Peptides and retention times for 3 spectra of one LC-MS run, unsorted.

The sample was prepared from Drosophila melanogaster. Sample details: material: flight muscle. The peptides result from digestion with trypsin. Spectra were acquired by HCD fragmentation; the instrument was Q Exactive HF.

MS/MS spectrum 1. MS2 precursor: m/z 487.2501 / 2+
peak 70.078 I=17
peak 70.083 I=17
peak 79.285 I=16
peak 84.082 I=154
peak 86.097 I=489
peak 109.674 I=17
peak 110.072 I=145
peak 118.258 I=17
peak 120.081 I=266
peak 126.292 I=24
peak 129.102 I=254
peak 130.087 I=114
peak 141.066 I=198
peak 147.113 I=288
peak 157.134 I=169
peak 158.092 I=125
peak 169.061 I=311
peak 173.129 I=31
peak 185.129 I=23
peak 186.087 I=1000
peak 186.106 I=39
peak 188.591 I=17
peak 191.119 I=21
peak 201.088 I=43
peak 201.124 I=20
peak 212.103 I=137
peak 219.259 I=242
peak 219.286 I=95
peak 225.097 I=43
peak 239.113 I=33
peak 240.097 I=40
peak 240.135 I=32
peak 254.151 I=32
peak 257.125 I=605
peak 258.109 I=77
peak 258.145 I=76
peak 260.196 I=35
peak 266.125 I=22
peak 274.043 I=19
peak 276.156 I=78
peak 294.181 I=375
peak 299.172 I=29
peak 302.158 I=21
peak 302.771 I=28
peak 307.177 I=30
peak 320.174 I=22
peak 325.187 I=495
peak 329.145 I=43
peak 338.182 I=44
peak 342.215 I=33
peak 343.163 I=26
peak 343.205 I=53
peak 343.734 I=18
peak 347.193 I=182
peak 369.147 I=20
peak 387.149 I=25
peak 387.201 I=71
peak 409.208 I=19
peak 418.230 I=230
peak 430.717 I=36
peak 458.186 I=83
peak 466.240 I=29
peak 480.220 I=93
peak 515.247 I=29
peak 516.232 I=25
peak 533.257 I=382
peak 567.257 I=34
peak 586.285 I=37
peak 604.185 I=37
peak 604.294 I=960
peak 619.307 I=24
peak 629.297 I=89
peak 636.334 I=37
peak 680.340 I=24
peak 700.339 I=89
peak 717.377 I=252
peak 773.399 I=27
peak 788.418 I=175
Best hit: ANAIAN[+0.9840]AAEK
Certainty: 0.99
Competing matches: none
Interpreted peaks: K-NH3 immonium 84.082; L/I immonium 86.097; y1-H2O 129.102; y1-NH3 130.087; y1 147.113; internal AI-CO 157.134; a2 158.092; b2-NH3 169.061; internal AI 185.129; b2 186.087; internal AE 201.088; b3-H2O 239.113; b3-NH3 240.097; b3 257.125; internal AN[+0.9840]A 258.109; y2-H2O 258.145; y2 276.156; internal NAI 299.172; internal AN[+0.9840]AA 329.145; y3 347.193; internal N[+0.9840]AAE 387.149; y4 418.230; y5-H2O 515.247; y5-NH3 516.232; y5 533.257; y6-H2O 586.285; y6 604.294; b8-H2O 680.340; y7 717.377; y8 788.418
Elution time: 28.7 minutes

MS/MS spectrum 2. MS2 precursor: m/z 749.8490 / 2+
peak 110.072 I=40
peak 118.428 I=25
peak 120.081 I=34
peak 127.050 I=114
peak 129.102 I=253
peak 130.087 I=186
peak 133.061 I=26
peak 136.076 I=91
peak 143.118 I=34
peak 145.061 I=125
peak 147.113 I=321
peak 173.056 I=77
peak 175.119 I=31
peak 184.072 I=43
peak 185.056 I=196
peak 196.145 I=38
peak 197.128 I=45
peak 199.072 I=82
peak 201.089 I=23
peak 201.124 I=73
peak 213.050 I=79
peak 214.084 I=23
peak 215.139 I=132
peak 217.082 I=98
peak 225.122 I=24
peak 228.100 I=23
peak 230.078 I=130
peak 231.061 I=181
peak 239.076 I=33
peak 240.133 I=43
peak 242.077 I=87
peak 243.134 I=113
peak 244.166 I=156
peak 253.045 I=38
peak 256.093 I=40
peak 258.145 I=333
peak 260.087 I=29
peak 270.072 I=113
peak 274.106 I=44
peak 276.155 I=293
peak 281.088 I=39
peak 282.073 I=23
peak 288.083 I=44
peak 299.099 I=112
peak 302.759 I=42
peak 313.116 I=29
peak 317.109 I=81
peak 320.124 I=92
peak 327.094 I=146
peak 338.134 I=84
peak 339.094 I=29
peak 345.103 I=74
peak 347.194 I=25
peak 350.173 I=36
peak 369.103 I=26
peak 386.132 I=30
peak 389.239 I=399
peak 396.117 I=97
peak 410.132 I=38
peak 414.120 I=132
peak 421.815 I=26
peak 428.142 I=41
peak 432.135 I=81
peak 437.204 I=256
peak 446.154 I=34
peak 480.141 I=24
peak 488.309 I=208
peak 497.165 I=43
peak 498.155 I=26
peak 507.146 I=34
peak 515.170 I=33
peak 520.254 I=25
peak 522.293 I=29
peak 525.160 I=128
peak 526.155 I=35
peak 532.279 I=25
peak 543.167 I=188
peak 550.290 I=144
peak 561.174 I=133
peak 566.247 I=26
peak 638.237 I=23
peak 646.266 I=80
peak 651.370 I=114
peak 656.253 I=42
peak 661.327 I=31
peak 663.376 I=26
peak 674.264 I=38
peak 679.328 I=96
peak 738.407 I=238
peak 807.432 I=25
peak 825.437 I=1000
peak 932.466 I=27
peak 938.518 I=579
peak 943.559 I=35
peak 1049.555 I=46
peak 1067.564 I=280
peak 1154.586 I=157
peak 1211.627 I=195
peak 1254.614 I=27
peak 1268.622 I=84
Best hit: DN[+0.9840]GGSEISSYVIEK
Certainty: 0.95
Competing matches: none
Interpreted peaks: internal GS-H2O 127.050; y1-H2O 129.102; y1-NH3 130.087; Y immonium 136.076; internal GS 145.061; y1 147.113; internal N[+0.9840]G 173.056; internal SE-H2O 199.072; internal IS 201.124; b2-H2O 213.050; internal EI-CO 215.139; internal SE 217.082; internal EI-H2O 225.122; internal N[+0.9840]GG 230.078; b2 231.061; internal EI 243.134; internal GSE-H2O 256.093; y2-H2O 258.145; a3 260.087; b3-H2O 270.072; internal GSE 274.106; y2 276.155; b3 288.083; a4 317.109; internal SSY-H2O 320.124; b4-H2O 327.094; internal SSY 338.134; b4 345.103; internal SYV 350.173; y3 389.239; b5-H2O 414.120; b5 432.135; internal SSYV 437.204; y4 488.309; b6-H2O 543.167; b6 561.174; a7 646.266; y5 651.370; b7-H2O 656.253; b7 674.264; y6 738.407; y7-H2O 807.432; y7 825.437; y8 938.518; y9-H2O 1049.555; y9 1067.564; y10 1154.586; y11 1211.627; y12 1268.622
Elution time: 52.4 minutes

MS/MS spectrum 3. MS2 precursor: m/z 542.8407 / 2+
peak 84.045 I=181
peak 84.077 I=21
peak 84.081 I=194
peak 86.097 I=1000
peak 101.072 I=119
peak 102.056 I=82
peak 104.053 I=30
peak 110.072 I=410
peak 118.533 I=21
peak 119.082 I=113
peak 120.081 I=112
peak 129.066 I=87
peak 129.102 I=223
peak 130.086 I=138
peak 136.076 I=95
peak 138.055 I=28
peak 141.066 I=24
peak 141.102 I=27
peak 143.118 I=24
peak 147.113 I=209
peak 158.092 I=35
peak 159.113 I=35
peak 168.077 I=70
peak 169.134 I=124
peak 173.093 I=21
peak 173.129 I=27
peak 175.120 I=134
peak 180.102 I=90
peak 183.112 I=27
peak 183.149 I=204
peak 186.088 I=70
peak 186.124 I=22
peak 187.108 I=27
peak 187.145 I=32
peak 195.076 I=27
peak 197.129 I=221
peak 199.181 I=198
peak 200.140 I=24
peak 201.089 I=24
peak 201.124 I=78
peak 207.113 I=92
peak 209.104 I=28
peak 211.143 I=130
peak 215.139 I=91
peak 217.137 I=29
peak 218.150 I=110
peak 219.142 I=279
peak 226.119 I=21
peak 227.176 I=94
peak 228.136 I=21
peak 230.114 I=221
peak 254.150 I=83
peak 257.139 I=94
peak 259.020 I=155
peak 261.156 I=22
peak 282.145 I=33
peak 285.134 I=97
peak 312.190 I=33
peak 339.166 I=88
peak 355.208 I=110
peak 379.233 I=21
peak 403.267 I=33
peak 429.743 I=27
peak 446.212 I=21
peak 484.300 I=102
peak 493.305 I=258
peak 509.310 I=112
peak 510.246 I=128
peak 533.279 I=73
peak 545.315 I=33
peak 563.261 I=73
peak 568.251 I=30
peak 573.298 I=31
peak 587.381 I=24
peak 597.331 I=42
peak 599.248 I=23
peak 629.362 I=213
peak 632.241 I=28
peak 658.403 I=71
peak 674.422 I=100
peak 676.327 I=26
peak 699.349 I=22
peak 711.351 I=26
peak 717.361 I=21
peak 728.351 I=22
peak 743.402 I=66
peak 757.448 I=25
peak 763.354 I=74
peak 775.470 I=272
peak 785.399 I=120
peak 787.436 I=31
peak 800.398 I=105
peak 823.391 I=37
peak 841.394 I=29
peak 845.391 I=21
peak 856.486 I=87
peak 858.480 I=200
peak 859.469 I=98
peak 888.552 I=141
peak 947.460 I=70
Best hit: VPLTSALK[+57.0215]AK
Certainty: 0.90
Competing matches: none
Interpreted peaks: K-NH3 immonium 84.081; L/I immonium 86.097; y1-H2O 129.102; y1-NH3 130.086; y1 147.113; a2 169.134; b2 197.129; y2-H2O 200.140; y2-NH3 201.124; y2 218.150; internal PLT 312.190; y7-H2O++ 379.233; y3 403.267; y9-H2O++ 484.300; y9++ 493.305; y6 674.422; y7 775.470; y8 888.552
Elution time: 36.5 minutes